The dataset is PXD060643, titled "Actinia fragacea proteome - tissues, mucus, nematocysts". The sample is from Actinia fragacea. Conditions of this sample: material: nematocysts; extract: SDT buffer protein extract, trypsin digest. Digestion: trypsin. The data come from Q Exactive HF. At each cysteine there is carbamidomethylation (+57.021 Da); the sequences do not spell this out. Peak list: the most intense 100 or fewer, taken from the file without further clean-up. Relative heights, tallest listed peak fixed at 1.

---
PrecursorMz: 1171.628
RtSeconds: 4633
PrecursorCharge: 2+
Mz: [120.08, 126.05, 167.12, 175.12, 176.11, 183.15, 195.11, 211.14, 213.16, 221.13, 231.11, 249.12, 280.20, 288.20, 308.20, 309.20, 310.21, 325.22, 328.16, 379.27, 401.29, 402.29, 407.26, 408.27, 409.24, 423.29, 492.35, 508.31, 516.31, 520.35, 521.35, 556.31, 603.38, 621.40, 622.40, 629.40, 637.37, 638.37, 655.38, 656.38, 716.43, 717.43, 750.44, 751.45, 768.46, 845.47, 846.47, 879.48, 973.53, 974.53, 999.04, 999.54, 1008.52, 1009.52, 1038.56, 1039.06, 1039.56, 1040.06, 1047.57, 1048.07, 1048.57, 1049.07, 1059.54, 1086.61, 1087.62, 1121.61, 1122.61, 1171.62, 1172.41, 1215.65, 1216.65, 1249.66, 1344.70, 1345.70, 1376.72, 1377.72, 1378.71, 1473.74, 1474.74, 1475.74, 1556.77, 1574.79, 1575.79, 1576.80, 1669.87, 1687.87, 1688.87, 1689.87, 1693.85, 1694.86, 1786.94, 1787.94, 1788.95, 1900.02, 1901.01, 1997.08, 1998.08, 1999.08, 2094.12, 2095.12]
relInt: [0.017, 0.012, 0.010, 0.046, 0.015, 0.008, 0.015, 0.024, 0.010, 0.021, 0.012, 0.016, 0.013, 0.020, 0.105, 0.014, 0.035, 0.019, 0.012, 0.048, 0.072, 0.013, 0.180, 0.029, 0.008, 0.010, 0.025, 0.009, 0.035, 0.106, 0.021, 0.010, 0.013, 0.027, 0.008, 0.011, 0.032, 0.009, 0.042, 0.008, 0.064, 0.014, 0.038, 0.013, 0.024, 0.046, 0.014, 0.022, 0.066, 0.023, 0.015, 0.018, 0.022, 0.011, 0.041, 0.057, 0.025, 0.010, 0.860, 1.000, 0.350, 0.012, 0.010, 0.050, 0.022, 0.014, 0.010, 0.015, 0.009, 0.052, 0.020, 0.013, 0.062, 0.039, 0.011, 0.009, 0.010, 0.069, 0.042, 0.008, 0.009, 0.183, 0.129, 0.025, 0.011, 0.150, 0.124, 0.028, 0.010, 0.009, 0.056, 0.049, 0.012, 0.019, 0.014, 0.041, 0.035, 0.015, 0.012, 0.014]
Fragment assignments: Imm-F = 120.08 | int(PP-CO) = 167.12 | y1 = 175.12 | int(PL-CO) = 183.15 | int(PP) = 195.11 | int(PL) = 211.14 | int(LV) = 213.16 | a2 = 221.13 | b2-H2O = 231.11 | b2 = 249.12 | y2 = 288.20 | int(PPL) = 308.20 | int(PPL) isotope = 309.20 | int(PLV) = 310.21 | b3-H2O = 328.16 | y3 = 401.29 | y3 isotope = 402.29 | int(PPLV) = 407.26 | int(PPLV) isotope = 408.27 | int(TPPL) = 409.24 | int(PLVI) = 423.29 | y4 = 516.31 | int(PPLVI) = 520.35 | int(PPLVI) isotope = 521.35 | b5 = 556.31 | int(PPLVIT) = 621.40 | int(PPLVIT) isotope = 622.40 | y5 = 629.40 | b6-H2O = 637.37 | b6-H2O isotope = 638.37 | b6 = 655.38 | b6 isotope = 656.38 | y6 = 716.43 | y6 isotope = 717.43 | b7 = 768.46 | y7 = 845.47 | y7 isotope = 846.47 | y8 = 973.53 | y8 isotope = 974.53 | y17 2+ = 999.04 | y17 2+ isotope = 999.54 | y18-H2O 2+ = 1038.56 | y18-NH3 2+ = 1039.06 | y18-NH3 2+ isotope = 1039.56 | y18-NH3 2+ 2nd isotope = 1040.06 | y18 2+ = 1047.57 | y18 2+ isotope = 1048.07 | y18 2+ 2nd isotope = 1048.57 | y18 2+ 3rd isotope = 1049.07 | y9 = 1086.61 | y9 isotope = 1087.62 | prec 2+ = 1171.62 | y10 = 1215.65 | y10 isotope = 1216.65 | y11 = 1344.70 | y11 isotope = 1345.70 | y12 = 1473.74 | y12 isotope = 1474.74 | y12 2nd isotope = 1475.74 | y13-H2O = 1556.77 | y13 = 1574.79 | y13 isotope = 1575.79 | y13 2nd isotope = 1576.80 | y14-H2O = 1669.87 | y14 = 1687.87 | y14 isotope = 1688.87 | y14 2nd isotope = 1689.87 | y15 = 1786.94 | y15 isotope = 1787.94 | y15 2nd isotope = 1788.95 | y16 = 1900.02 | y16 isotope = 1901.01 | y17 = 1997.08 | y17 isotope = 1998.08 | y17 2nd isotope = 1999.08 | y18 = 2094.12 | y18 isotope = 2095.12
Matches:
1. FTPPLVITEEELQESIDIIR: very high, 99%
Molecular formula: C106H172N24O35
Bond coverage: 18 of 19
Precursor neutral mass: 2341.241 Da